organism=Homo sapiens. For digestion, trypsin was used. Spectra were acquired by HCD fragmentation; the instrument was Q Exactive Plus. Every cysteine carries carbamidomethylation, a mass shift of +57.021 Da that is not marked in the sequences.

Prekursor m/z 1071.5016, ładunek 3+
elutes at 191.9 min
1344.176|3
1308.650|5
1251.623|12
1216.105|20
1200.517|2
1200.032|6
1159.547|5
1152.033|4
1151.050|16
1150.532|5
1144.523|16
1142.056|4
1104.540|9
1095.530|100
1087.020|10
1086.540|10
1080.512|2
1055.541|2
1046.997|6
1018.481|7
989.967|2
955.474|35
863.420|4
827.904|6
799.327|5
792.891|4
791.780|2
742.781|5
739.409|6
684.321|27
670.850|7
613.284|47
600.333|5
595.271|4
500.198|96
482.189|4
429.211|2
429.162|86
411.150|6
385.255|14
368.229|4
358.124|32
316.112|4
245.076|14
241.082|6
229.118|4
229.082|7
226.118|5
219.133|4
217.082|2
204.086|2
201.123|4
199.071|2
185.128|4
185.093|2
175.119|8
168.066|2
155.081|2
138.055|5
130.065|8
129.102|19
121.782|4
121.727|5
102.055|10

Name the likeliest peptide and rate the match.
(+42.01)-ADEAALALQPGGS(+79.97)PSAAGADREAASSPAGEPLR
Posterior probability: 0.98
Not ruled out: n/a

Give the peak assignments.
102.055 = Imm-E | 155.081 = int(PG) | 175.119 = y1 | 185.093 = int(PS) | 185.128 = int(AL) | 217.082 = int(DE-CO) | 226.118 = int(QP) | 229.082 = b2 | 245.076 = int(DE) | 316.112 = int(DEA) | 358.124 = b3 | 368.229 = y3-NH3 | 385.255 = y3 | 411.150 = b4-H2O | 429.162 = b4 | 482.189 = b5-H2O | 500.198 = b5 | 595.271 = b6-H2O | 613.284 = b6 | 670.850 = y13(2+) | 684.321 = b7 | 739.409 = y7 | 827.904 = y17(2+) | 863.420 = y18(2+) | 955.474 = y20(2+) | 1046.997 = y23-H3PO4(2+) | 1055.541 = y11 | 1095.530 = y24-H3PO4(2+) | 1144.523 = y24(2+) | 1159.547 = y25-H3PO4(2+) | 1200.032 = y25-NH3(2+) | 1216.105 = y26-H3PO4(2+) | 1251.623 = y27-H3PO4(2+)